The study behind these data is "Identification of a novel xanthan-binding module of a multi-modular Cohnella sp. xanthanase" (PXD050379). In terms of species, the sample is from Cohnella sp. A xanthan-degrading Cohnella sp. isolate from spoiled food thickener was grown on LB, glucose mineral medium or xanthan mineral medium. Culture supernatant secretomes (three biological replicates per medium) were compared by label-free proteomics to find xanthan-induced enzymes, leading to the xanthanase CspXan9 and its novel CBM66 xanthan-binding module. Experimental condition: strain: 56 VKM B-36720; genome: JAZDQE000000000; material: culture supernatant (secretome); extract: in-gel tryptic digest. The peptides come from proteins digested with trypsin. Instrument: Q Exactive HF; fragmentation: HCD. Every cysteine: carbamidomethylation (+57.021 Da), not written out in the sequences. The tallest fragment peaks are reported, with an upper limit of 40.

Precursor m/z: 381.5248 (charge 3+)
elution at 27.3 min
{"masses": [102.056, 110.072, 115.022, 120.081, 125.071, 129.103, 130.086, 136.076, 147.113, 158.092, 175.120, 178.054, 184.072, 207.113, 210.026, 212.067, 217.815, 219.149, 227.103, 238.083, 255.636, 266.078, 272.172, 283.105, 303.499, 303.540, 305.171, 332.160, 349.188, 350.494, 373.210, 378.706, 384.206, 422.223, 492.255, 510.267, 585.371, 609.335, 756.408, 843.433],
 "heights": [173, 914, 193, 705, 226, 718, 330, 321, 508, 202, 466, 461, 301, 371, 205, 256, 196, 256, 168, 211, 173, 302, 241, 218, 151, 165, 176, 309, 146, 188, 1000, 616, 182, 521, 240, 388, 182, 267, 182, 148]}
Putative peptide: NNASFVHPEK
Certainty: 0.99
Modifications: none; Theoretical neutral mass: 1141.5516 Da; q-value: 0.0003; From protein: Glycoside hydrolase family 9 protein (KB449_19600, A0ABT6TK39); Order taken from the database: N1-A3, P8-E9
Annotation: 373.210 y3 | 110.072 immonium H | 129.103 y1-H2O | 120.081 immonium F | 378.706 y6^2 | 422.223 y7^2 | 147.113 y1 | 510.267 y4 | 130.086 y1-NH3 | 609.335 y5 | 212.067 b2-NH3 | 492.255 y4-H2O | 283.105 b3-NH3 | 756.408 y6 | 384.206 internal FVH | 305.171 y5^2 | 102.056 immonium E | 255.636 y4^2 | 227.103 internal PE | 843.433 y7